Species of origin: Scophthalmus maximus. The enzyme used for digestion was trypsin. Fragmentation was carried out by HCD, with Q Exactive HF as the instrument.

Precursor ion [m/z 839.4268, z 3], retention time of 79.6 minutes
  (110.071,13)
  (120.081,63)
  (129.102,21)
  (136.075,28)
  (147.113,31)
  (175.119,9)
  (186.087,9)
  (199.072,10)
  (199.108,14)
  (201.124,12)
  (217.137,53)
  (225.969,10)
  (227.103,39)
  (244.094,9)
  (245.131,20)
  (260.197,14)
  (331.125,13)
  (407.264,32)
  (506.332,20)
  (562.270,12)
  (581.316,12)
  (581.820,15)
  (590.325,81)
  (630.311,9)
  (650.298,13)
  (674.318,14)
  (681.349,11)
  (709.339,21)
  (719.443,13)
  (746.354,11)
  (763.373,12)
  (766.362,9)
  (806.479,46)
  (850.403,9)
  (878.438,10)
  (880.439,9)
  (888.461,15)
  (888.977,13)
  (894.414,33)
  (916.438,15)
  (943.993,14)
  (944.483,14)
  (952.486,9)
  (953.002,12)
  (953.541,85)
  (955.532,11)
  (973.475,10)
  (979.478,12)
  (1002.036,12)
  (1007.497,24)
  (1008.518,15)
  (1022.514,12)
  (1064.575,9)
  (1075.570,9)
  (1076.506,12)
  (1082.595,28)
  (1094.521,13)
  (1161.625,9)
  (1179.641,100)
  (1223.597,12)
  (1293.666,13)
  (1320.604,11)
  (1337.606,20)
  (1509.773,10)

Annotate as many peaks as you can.
147.113 -> y1 +K | 260.197 -> y2 +L | 407.264 -> y3 +F | 506.332 -> y4 +V | 719.443 -> y6 +NV | 806.479 -> y7 +S | 953.541 -> y8 +F | 1082.595 -> y9 +E | 1179.641 -> y10 +P | 590.325 -> y10++ | 1293.666 -> y11 +N | 1509.773 -> y13 +SE | 245.131 -> b2 +MI | 562.270 -> b5 +GPY | 709.339 -> b6 +F | 766.362 -> b7 +G | 894.414 -> b8 +Q | 1007.497 -> b9 +L | 1094.521 -> b10 +S | 1223.597 -> b11 +E | 1337.606 -> b12 +N | 129.102 -> y1-H2O | 1064.575 -> y9-H2O | 1161.625 -> y10-H2O | 581.316 -> y10-H2O++ | 581.820 -> y10-NH3++ | 1076.506 -> b10-H2O | 1320.604 -> b12-NH3 | 217.137 -> a2 | 186.087 -> internal GQ | 199.108 -> internal PE-CO | 201.124 -> internal LS | 227.103 -> internal PE | 244.094 -> internal EN | 331.125 -> internal SEN | 674.318 -> internal PEFSNV | 120.081 -> imm. F | 136.075 -> imm. Y

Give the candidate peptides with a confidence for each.
MIGPYFGQLSENPEFSNVVFLK (very high, 99%)